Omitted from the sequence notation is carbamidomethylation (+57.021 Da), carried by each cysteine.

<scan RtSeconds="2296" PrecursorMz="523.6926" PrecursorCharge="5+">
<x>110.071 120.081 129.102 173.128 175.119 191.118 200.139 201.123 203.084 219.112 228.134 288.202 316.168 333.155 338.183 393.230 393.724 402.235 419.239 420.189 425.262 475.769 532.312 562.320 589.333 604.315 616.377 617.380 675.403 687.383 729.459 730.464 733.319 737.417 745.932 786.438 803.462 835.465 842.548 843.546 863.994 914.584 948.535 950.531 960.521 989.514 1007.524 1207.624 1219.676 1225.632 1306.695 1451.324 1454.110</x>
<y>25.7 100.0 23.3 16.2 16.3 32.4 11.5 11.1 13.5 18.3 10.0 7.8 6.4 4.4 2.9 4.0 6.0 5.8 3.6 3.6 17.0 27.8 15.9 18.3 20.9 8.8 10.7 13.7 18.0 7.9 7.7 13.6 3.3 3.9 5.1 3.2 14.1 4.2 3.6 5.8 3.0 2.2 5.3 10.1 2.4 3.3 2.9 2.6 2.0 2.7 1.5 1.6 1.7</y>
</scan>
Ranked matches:
* AFNSQQLVHVTVINLFQLHHLR (99%)
PTMs: none
Chemical formula: C120H188N36O30
Calculated monoisotopic mass: 2613.4292 Da
Error: -1.0 ppm
Intensity explained: 76%
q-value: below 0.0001
Protein match: Nonsense-mediated mRNA decay factor SMG7 (SMG7, Q92540)
Residues: 288-309
Residues whose order the peaks leave open: A1-F2, Q5-V8, H9-V10, V12-I13
Labelled peaks: 110.071 immonium H | 120.081 immonium F | 173.128 internal VT-CO | 175.119 y1 | 191.118 a2 | 200.139 internal IN-CO | 201.123 internal VT | 219.112 b2 | 228.134 internal IN | 288.202 y2 | 333.155 b3 | 338.183 internal HVT | 393.724 y6-NH3++ | 402.235 y6++ | 420.189 b4 | 425.262 y3 | 475.769 y7++ | 532.312 y8++ | 562.320 y4 | 589.333 y9++ | 604.315 b11-H2O++ | 675.403 y5 | 737.417 y12-NH3++ | 745.932 y12++ | 786.438 y6-NH3 | 803.462 y6 | 863.994 y14++ | 950.531 y7 | 1207.624 b11-H2O | 1225.632 b11 | 1306.695 b12-H2O

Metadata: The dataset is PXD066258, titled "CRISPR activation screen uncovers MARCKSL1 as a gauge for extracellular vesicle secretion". Sample source (organism): Homo sapiens. The digestion used trypsin. For these spectra the fragmentation method was HCD.